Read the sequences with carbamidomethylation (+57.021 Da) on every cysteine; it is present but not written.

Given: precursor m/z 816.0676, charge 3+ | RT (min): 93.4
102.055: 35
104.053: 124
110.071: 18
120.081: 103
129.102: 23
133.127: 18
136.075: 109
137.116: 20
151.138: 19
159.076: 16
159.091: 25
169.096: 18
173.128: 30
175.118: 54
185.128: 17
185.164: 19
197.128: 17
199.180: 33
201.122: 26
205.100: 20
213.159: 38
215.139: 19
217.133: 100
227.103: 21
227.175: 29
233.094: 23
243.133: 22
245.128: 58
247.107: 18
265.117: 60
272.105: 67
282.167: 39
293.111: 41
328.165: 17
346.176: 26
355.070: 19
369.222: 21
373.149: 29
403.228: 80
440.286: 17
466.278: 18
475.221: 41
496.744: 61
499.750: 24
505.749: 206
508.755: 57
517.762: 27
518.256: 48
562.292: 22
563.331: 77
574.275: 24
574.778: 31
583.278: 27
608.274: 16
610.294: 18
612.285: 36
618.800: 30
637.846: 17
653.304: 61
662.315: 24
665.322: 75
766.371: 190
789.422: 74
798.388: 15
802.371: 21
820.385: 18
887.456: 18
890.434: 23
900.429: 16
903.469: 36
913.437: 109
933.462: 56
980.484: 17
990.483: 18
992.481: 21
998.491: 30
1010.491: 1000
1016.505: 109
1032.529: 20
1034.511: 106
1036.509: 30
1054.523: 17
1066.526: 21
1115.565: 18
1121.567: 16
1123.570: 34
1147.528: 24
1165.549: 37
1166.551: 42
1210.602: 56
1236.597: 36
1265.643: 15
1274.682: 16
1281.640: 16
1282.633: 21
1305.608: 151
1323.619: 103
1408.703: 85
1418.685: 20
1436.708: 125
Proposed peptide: EYLERELTMASLPFTFDVER, 0.99
PTMs: none | Formula: C110H168N26O35S | Monoisotopic mass: 2445.1886 Da | Precursor error: -3.1 ppm | From protein: 5'-3' exoribonuclease 2 (XRN2, Q9H0D6) | Protein positions: 311-330 | Residues whose order the peaks leave open: E1-Y2, L3-R5, V18-E19
Annotated peaks: 102.055 a1, 104.053 M immonium, 120.081 F immonium, 136.075 Y immonium, 159.076 internal AS, 173.128 internal SL-CO, 175.118 y1, 197.128 internal LT-H2O, 201.122 internal SL, 205.100 internal TM-CO, 215.139 internal LT, 217.133 internal PF-CO, 233.094 internal TM, 243.133 internal LE, 245.128 internal PF, 265.117 a2, 293.111 b2, 346.176 b5^2, 403.228 y3, 475.221 internal ELTM, 496.744 y8-H2O^2, 505.749 y8^2, 508.755 b8-H2O^2, 517.762 b8^2, 518.256 y4, 562.292 y9^2, 574.275 b9-H2O^2, 574.778 b9-H2O^2 isotope, 583.278 b9^2, 618.800 b10^2, 653.304 b11-H2O^2, 662.315 b11^2, 665.322 y5, 766.371 y6, 802.371 b6-H2O, 820.385 b6, 913.437 y7, 933.462 b7, 992.481 y8-H2O, 1010.491 y8, 1016.505 b8-H2O, 1034.511 b8, 1123.570 y9, 1147.528 b9-H2O, 1165.549 b9, 1166.551 b9 isotope, 1210.602 y10, 1236.597 b10, 1281.640 y11, 1282.633 y11 isotope, 1305.608 b11-H2O, 1323.619 b11, 1408.703 a12, 1418.685 b12-H2O, 1436.708 b12

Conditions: The sample was obtained from Homo sapiens. Recorded for this sample: extract: whole proteome; method: triplex SILAC (light/medium/heavy), basic reversed-phase fractionation, Q Exactive; silac mix: light lenalidomide 1 uM, medium lenalidomide 10 uM, heavy DMSO; fraction: 15. The proteins had been digested by trypsin. The technique used to fragment the peptides was HCD.